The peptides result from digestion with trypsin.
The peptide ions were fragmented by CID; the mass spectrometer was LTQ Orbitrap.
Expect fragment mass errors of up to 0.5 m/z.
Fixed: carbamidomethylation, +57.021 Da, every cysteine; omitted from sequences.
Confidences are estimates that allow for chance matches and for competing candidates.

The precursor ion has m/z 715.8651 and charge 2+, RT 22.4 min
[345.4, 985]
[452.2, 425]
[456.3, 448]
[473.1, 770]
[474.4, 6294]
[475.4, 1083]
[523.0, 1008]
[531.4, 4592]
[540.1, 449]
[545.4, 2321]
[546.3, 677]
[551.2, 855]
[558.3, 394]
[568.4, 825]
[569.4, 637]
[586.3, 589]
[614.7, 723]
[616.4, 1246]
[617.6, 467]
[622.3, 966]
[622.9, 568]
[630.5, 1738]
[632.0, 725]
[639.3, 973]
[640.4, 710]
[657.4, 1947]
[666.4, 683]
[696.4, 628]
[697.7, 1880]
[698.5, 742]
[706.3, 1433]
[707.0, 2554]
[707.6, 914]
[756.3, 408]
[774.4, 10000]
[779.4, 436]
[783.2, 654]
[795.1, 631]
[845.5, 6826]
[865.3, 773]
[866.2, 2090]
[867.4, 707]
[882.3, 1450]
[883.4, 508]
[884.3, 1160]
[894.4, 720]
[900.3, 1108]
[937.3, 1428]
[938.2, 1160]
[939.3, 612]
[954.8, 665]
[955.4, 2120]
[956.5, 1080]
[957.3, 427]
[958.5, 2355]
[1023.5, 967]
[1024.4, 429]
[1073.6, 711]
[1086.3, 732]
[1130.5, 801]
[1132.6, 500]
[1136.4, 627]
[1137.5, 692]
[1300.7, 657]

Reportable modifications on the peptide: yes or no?
The answer is no.

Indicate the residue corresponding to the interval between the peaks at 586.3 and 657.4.
The step is 71.1; alanine (A) has residue mass 71.0 and matches it.

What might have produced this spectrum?
VSNGDLAGSVGEGLR
ID confidence: high

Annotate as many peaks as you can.
345.4 is y3; 474.4 is y4; 531.4 is y5; 630.5 is y6; 774.4 is y8; 845.5 is y9; 958.5 is y10; 1073.6 is y11; 1130.5 is y12; 622.9 is y13++; 666.4 is y14++; 473.1 is b5; 586.3 is b6; 657.4 is b7; 900.3 is b10; 756.3 is y8-H2O; 568.4 is b6-H2O; 639.3 is b7-H2O; 696.4 is b8-H2O; 882.3 is b10-H2O; 558.3 is a6; 707.0 is precursor-H2O++; 475.4 is y4 iso1

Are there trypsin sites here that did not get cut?
No, none.

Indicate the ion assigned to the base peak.
The annotation at m/z 774.4 is y8, which stands for the last 8 residues (GSVGEGLR), charge 1+.

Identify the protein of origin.
Clostridial hydrophobic W (ACWI_24900, A0A1F2PGL4, Acetobacterium wieringae), residues 102 to 116; the same sequence is also encoded elsewhere (other genes: 1).

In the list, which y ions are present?
y3, y4, y5, y6, y8, y9, y10, y11, y12, y13 and y14.